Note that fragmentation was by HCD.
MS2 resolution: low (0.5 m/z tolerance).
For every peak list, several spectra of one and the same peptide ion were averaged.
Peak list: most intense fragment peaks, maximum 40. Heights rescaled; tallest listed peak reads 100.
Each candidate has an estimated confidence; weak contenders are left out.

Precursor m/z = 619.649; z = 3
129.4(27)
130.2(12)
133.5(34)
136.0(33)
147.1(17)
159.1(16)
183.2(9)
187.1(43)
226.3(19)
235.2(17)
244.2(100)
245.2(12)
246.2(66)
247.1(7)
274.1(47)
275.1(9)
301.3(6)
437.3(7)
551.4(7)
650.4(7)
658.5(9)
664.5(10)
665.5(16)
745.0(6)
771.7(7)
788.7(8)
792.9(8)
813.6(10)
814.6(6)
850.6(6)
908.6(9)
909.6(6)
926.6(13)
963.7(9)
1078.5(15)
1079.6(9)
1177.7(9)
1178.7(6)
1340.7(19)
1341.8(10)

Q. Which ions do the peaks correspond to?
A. 147.1 y1 | 244.2 y2 | 658.5 y5 | 908.6 y7 | 792.9 y13++ | 274.1 b2 | 437.3 b3 | 246.2 a2 | 136.0 imm(Y) | 159.1 imm(W) | 909.6 y7 isotope

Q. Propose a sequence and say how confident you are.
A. SWYVDANLHLWLDPK, 0.99